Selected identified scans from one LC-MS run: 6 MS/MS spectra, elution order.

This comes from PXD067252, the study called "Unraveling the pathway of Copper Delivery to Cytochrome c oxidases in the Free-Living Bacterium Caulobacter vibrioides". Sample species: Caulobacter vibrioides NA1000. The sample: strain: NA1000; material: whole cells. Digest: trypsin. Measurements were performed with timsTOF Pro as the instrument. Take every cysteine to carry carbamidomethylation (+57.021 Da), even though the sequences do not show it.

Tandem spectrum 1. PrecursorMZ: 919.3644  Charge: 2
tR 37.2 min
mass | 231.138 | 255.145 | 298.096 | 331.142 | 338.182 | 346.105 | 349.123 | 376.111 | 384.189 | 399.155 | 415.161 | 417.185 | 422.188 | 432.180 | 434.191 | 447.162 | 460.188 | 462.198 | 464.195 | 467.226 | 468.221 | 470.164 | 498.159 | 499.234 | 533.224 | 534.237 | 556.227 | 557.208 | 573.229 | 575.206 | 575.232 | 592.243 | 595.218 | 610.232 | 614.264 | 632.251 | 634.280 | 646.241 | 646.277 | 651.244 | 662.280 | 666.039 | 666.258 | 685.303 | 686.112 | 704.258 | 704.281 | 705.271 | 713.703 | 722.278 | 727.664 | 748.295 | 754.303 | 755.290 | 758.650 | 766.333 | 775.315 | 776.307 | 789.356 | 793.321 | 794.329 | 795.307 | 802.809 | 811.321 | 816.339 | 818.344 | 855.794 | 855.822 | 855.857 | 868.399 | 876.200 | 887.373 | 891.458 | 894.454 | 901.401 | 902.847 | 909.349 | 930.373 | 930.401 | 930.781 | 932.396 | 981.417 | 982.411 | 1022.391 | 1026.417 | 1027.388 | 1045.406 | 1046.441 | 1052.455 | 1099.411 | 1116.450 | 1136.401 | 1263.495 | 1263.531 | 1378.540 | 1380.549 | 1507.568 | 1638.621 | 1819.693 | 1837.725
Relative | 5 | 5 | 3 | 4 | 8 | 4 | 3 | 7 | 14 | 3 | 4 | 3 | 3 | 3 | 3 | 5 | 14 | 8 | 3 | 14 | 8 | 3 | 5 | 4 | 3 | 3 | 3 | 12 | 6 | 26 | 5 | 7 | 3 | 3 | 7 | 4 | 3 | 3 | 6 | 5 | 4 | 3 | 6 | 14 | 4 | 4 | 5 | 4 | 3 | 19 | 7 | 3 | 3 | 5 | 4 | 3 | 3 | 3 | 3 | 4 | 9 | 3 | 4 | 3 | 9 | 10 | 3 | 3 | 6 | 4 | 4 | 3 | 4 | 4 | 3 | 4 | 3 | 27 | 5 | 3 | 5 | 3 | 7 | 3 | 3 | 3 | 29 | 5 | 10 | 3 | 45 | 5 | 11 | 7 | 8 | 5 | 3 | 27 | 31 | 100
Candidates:
* GAAMEDFADNMAM[+15.9949]EYR, probability 99%
Modified residues: oxidation on M13
Matched intensity: 55%
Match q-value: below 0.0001
Interpreted peaks: 338.18 y2+ +YR, 467.23 y3+ +E, 614.26 y4+ +M[+15.9949], 685.30 y5+ +A, 816.34 y6+ +M, 930.37 y7+ +N, 1045.41 y8+ +D, 1116.45 y9+ +A, 1263.53 y10+ +F, 632.25 y10++, 1378.54 y11+ +D, 1507.57 y12+ +E, 754.30 y12++, 1638.62 y13+ +M, 331.14 b4+, 460.19 b5+ +E, 575.21 b6+ +D, 722.28 b7+ +F, 793.32 b8+ +A, 1022.39 b10+ +DN, 981.42 y8-CH4SO+, 1027.39 y8-H2O+, 1052.46 y9-CH4SO+, 1099.41 y9-NH3+, 557.21 b6-H2O+, 704.28 b7-H2O+, 775.32 b8-H2O+, 1136.40 b11-NH3+, 1837.73 p+

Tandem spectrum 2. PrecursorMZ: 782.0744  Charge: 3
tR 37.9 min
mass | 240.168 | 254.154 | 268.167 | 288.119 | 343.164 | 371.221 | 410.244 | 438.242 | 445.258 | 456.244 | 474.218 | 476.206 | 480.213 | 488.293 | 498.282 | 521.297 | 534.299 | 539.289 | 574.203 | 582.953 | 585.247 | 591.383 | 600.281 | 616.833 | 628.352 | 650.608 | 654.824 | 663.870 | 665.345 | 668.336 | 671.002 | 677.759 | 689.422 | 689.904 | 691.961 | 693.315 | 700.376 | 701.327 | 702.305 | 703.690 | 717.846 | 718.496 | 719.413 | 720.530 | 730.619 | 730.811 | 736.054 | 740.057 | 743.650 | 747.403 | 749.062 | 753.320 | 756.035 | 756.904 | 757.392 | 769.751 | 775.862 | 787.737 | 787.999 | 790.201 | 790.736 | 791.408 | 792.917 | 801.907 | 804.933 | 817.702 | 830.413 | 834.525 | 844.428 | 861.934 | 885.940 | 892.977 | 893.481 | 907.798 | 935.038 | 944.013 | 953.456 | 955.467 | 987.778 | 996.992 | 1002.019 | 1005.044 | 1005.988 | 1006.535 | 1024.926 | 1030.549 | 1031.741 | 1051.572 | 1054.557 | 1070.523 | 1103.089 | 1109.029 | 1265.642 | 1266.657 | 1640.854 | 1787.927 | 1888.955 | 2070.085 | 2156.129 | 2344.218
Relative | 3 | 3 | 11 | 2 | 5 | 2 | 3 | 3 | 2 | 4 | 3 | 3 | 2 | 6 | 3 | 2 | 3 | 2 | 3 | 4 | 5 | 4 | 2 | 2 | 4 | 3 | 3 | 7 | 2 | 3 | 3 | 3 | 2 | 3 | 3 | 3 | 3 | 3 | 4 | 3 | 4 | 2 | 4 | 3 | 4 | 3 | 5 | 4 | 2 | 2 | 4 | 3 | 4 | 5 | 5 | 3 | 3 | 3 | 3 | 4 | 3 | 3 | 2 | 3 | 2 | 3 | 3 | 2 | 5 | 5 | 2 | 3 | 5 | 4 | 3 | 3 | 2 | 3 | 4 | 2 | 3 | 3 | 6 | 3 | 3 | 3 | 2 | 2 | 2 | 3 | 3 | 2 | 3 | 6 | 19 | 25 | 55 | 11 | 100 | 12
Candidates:
* TSPGITFGAGEGGQPLADRPFIR, probability 90%
Modified residues: none
Matched intensity: 48%
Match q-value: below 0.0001
Interpreted peaks: 663.87 y12++, 756.90 y14++ +GE, 1640.85 y16+ +GA, 1787.93 y17+ +F, 1888.96 y18+ +T, 2156.13 y21+ +PGI, 343.16 b4+, 456.24 b5+ +I, 955.47 b20++, 534.30 y9-NH3++, 885.94 y17-NH3++, 438.24 b5-H2O+, 539.29 b6-H2O+, 2344.22 p+, 268.17 internal PGI, 410.24 internal QPLA

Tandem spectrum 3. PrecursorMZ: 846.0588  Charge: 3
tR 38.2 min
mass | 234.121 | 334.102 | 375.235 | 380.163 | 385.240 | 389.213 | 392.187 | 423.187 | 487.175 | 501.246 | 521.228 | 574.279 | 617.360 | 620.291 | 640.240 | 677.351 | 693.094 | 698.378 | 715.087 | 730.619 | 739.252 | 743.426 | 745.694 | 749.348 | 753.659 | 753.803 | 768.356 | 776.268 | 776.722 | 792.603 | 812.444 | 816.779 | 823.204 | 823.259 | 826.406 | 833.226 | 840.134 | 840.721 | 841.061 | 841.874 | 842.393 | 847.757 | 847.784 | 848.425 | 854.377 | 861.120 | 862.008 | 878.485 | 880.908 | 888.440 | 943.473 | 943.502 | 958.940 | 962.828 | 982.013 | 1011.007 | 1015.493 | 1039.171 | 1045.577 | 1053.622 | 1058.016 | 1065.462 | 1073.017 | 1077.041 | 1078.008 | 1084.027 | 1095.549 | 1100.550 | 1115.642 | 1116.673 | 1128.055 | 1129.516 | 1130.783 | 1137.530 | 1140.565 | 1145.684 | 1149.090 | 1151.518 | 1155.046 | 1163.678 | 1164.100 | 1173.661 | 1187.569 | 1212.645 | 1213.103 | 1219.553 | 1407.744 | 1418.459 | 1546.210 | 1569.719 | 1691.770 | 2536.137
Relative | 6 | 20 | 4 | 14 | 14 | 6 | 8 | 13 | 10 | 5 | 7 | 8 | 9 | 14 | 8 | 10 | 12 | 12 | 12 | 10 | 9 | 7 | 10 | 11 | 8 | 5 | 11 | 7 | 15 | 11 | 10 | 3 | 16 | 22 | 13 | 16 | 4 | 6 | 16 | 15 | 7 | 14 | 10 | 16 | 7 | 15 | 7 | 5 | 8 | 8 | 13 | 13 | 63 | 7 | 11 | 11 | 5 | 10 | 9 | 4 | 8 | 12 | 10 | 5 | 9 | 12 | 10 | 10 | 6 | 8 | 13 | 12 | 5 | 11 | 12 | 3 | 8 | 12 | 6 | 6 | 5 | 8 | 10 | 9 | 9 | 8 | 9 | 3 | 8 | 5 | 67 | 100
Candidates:
* VYEDLFSLTDEHEM[+15.9949]GHIELSR, probability 90%
Modified residues: oxidation on M14
Matched intensity: 15%
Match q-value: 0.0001
Interpreted peaks: 375.24 y3+ +LSR, 617.36 y5+ +IE, 1569.72 y13+, 958.94 y16++ +FSL, 1015.49 y17++ +L, 1073.02 y18++ +D, 1137.53 y19++ +E, 392.19 b3+ +VYE, 620.29 b5+ +DL, 854.38 b7+ +FS, 749.35 b6-H2O+, 826.41 a7+

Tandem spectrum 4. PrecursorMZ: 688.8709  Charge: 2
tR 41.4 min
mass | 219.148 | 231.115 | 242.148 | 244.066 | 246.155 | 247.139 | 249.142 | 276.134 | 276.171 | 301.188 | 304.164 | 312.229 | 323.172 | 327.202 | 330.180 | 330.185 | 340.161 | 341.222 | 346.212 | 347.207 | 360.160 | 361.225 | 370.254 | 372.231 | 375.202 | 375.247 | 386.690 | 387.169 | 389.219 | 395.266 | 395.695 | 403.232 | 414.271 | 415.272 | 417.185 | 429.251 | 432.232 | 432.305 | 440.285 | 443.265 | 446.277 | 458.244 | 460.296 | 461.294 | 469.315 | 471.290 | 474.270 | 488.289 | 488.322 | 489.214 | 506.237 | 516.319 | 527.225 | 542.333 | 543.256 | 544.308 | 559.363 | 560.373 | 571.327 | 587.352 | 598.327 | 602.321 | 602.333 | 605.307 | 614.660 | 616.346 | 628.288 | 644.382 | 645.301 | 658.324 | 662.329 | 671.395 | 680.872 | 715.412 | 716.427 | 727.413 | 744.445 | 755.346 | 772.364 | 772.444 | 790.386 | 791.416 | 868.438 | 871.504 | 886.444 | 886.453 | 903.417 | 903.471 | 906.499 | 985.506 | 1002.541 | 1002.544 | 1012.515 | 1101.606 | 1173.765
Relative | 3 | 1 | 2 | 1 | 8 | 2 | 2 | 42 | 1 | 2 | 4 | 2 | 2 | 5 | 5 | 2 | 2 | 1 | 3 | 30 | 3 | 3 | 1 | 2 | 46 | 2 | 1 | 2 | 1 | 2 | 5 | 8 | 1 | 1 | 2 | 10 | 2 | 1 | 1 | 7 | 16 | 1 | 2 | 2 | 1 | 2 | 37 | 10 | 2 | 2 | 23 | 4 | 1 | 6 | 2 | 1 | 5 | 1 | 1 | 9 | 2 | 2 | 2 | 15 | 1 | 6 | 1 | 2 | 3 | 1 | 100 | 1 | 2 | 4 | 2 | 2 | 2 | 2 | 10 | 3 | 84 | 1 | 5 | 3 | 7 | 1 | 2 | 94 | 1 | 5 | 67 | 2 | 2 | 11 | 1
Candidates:
* AGFVVLQGVMEAR, probability 99%
Modified residues: none
Matched intensity: 80%
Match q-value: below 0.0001
Interpreted peaks: 246.16 y2+ +AR, 506.24 y4+ +ME, 605.31 y5+ +V, 662.33 y6+ +G, 790.39 y7+ +Q, 395.70 y7++, 903.47 y8+ +L, 1002.54 y9+ +V, 1101.61 y10+ +V, 276.13 b3+ +AGF, 375.20 b4+ +V, 474.27 b5+ +V, 587.35 b6+ +L, 715.41 b7+ +Q, 871.50 b9+ +GV, 1002.54 b10+ +M, 489.21 y4-NH3+, 645.30 y6-NH3+, 386.69 y7-H2O++, 886.44 y8-NH3+, 347.21 a4+, 446.28 a5+, 559.36 a6+, 231.12 internal VM, 242.15 internal LQ, 304.16 internal GFV, 312.23 internal VVL, 346.21 internal FVV, 360.16 internal VME, 403.23 internal GFVV, 440.29 internal VVLQ

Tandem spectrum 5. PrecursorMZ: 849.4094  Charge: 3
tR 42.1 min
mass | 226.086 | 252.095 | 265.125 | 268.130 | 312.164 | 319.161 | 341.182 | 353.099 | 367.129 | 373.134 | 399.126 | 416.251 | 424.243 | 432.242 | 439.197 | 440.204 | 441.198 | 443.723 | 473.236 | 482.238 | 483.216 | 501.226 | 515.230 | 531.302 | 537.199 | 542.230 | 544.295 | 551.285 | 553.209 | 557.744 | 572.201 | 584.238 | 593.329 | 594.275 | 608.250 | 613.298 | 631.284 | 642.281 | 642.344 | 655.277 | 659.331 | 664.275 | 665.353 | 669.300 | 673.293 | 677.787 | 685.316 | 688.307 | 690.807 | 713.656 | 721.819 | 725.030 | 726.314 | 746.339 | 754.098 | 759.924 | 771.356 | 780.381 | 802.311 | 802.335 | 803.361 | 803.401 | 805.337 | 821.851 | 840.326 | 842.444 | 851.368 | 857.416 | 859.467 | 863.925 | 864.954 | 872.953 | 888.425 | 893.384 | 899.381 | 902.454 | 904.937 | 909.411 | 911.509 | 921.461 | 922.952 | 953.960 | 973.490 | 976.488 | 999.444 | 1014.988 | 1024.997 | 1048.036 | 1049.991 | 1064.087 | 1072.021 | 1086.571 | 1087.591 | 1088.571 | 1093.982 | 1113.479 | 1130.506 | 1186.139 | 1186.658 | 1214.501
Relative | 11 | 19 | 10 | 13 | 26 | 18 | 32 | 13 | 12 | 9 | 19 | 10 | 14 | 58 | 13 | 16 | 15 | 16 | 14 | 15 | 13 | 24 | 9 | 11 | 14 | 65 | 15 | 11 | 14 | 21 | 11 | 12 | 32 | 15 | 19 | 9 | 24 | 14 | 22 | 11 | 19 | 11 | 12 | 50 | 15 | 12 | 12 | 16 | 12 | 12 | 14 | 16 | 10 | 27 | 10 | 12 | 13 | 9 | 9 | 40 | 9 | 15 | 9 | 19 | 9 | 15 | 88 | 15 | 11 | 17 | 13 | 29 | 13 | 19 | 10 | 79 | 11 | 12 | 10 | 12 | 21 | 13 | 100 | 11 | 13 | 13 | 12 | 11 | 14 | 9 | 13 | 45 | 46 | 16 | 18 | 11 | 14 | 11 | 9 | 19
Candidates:
* EASVNWDPVDM[+15.9949]TVLANEQVIDGK, probability 90%
Modified residues: oxidation on M11
Matched intensity: 29%
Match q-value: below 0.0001
Interpreted peaks: 319.16 y3+ +DGK, 432.24 y4+ +I, 902.45 y8+, 973.49 y9+ +A, 1086.57 y10+ +L, 593.33 y11++ +V, 501.23 b5+, 802.34 b7+ +WD, 899.38 b8+ +P, 1113.48 b10+ +VD, 642.34 y6-NH3+, 863.93 y16-H2O++, 1014.99 y18-NH3++, 483.22 b5-H2O+, 669.30 b6-H2O+, 473.24 a5+

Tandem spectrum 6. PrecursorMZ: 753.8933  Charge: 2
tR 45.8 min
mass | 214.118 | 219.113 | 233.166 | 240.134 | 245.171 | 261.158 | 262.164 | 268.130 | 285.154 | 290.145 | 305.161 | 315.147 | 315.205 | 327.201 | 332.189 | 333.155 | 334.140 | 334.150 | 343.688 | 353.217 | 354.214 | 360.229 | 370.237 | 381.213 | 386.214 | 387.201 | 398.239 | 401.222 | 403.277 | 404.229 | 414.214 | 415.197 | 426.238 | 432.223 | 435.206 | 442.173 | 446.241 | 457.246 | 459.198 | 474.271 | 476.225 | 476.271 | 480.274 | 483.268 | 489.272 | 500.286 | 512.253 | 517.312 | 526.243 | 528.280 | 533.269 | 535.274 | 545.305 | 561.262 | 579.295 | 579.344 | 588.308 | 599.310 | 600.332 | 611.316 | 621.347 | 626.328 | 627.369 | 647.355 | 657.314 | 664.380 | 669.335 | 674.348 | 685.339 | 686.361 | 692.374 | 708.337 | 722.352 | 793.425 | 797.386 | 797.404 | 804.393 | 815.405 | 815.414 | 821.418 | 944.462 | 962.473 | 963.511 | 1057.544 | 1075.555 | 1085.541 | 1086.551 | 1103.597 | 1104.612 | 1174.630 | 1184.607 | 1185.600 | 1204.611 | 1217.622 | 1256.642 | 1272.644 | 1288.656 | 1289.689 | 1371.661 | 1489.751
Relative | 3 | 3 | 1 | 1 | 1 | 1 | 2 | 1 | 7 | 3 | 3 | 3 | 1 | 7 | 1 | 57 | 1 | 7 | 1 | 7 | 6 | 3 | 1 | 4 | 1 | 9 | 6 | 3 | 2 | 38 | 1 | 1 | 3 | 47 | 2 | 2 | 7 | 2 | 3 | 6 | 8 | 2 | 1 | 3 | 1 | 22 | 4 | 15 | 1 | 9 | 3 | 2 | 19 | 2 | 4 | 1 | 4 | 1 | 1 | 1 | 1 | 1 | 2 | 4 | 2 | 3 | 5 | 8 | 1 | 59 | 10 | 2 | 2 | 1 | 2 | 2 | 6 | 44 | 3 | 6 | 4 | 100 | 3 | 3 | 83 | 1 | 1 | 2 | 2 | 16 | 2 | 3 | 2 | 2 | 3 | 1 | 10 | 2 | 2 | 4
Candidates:
* FANVLFEPLWDR, probability 99%
Modified residues: none
Matched intensity: 78%
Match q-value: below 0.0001
Interpreted peaks: 290.15 y2+ +DR, 476.23 y3+ +W, 686.36 y5+ +PL, 815.41 y6+ +E, 962.47 y7+ +F, 1075.56 y8+ +L, 1174.63 y9+ +V, 1288.66 y10+ +N, 219.11 b2+ +FA, 333.16 b3+ +N, 432.22 b4+ +V, 545.31 b5+ +L, 692.37 b6+ +F, 821.42 b7+ +E, 1217.62 b10+ +PLW, 459.20 y3-NH3+, 669.34 y5-NH3+, 797.39 y6-H2O+, 944.46 y7-H2O+, 1057.54 y8-H2O+, 579.30 y9-NH3++, 315.15 b3-H2O+, 414.21 b4-H2O+, 415.20 b4-NH3+, 528.28 b5-NH3+, 804.39 b7-NH3+, 305.16 a3+, 404.23 a4+, 517.31 a5+, 664.38 a6+, 793.43 a7+, 214.12 internal NV, 233.17 internal LF-CO, 261.16 internal LF, 285.15 internal ANV, 327.20 internal NVL, 360.23 internal VLF, 398.24 internal ANVL, 474.27 internal NVLF, 489.27 internal VLFE, 512.25 internal PLWD